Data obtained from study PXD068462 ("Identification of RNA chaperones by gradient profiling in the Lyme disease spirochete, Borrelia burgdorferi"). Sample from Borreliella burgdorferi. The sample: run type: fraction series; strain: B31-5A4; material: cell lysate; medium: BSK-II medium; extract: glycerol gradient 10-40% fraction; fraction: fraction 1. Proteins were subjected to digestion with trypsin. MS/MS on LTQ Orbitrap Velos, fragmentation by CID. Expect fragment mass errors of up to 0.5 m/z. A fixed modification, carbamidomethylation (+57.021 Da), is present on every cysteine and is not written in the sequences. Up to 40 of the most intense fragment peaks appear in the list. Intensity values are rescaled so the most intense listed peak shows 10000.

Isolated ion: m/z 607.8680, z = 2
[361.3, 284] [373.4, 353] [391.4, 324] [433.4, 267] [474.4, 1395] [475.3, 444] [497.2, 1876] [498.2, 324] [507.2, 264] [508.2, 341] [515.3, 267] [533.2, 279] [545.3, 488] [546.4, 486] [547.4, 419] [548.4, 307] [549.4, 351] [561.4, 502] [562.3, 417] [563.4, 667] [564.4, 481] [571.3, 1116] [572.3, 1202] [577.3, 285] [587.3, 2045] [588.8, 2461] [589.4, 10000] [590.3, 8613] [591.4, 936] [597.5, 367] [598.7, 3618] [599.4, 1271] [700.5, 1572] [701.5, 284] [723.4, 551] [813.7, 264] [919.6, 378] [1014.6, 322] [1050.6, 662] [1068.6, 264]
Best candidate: EASNLLLTLIK (high, 99%)
Modifications: none
Molecular formula: C55H99N13O17
Error: -5.5 ppm
Matched intensity: 29%
Bond coverage: 6 of 10
Interpreted peaks:
mz,ion
373.4,y3
474.4,y4
475.3,y4 M+1
497.2,b5-18
515.3,b5
587.3,y5
598.7,precursor-18^2
700.5,y6
701.5,y6 M+1
723.4,b7-18
813.7,y7
1014.6,y9
1050.6,b10-18